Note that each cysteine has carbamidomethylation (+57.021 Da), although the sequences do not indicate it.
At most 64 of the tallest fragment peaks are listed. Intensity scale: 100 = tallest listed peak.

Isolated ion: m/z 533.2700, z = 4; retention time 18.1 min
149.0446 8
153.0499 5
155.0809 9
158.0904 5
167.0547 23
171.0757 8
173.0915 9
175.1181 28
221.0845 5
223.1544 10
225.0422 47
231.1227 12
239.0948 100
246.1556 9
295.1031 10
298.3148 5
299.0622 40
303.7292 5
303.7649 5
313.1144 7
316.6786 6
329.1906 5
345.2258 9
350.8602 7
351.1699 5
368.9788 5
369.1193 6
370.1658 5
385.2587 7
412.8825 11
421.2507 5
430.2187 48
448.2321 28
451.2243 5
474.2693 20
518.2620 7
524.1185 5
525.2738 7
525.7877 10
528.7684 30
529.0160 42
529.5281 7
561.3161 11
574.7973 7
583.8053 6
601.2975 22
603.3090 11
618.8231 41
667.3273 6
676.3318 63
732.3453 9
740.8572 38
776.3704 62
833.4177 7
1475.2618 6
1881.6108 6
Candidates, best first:
1. EAKHIAEDADRKYEEVAR - 0.99
PTMs: none
Formula: C90H144N28O32
Intensity explained: 52%
Backbone bonds with an ion: 11 of 17
Source protein: Tropomyosin alpha-1 chain (TPM1, P09493)
Protein positions: 150-167
Measured neutral mass: 2129.051 Da
Ions assigned:
y_1-NH3+	158.09
a_2+	173.09
y_1+	175.12
y_2+	246.16
b_6-H2O++	316.68
y_3+	345.23
y_8+++	350.86
y_10+++	412.88
b_4-H2O+	448.23
y_11+++	451.22
y_4+	474.27
y_8++	525.79
precursor-H2O++++	528.77
precursor-NH3++++	529.02
b_5-H2O+	561.32
y_15+++	601.30
y_5+	603.31
y_10++	618.82
y_11-H2O++	667.33
y_11++	676.33
y_12-NH3++	732.35
y_12++	740.86
y_13++	776.37

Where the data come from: Source organism: Homo sapiens. Sequential extraction of vein tissue: 0.5 M NaCl, 0.08% SDS, 4 M guanidine hydrochloride; in-solution tryptic digest; nanoLC-MS/MS on Q Exactive Plus, data-dependent acquisition. The sample: material: saphenous vein tissue; clinical group: varicose vein; extract: 4 M guanidine hydrochloride extract. Proteins were proteolysed with trypsin. Dissociation method: HCD.